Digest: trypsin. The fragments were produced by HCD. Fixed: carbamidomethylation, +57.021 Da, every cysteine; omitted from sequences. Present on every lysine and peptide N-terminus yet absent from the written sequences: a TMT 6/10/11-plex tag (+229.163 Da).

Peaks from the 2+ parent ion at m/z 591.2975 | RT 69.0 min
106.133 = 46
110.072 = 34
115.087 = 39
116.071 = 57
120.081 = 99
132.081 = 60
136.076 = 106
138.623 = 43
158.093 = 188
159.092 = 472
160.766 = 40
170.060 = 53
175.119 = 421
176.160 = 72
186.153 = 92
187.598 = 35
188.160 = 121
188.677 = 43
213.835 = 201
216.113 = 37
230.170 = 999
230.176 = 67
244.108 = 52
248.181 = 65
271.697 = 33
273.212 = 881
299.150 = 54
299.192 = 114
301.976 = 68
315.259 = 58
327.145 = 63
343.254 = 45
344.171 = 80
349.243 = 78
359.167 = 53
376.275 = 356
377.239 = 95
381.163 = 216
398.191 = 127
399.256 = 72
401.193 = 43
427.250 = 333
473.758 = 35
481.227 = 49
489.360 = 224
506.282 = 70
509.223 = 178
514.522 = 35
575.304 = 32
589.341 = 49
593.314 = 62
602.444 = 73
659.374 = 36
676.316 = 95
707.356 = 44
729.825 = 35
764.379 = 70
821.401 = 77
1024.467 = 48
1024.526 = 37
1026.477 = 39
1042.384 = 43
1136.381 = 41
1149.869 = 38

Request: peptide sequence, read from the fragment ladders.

The uncharged mass of the precursor at m/z 591.2975 (2+) is 1180.580 Da.

The b ions, taken from the N-terminus, build up from a proton (1.007):
b1 377.239: +376.232 = F with the terminal +229.16
b2 506.282: +129.043 = E
b3 593.314: +87.032 = S
b4 707.356: +114.042 = N
b5 764.379: +57.023 = G
b6 821.401: +57.022 = G
Delta mass, final b ion to full peptide (MH+ minus water): 342.18 = possibly R + W (order not shown)

Combined: FESNGG[gap 342.18]. These steps give only the mass of each gap.

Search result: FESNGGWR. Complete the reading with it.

342.18: WR, 342.180 by calculation
Its calculated mass is 1180.583 Da, and the precursor gives 1180.580.

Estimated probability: 0.99
Marked peaks:
m/z 175.12: y1
m/z 676.32: y6
m/z 377.24: b1
m/z 506.28: b2
m/z 593.31: b3
m/z 707.36: b4
m/z 764.38: b5
m/z 821.40: b6
m/z 158.09: y1-NH3
m/z 344.17: y2-NH3
m/z 401.19: y3-NH3
m/z 575.30: b3-H2O
m/z 349.24: a1
m/z 120.08: imm. F
m/z 159.09: imm. W
m/z 230.17: tag ion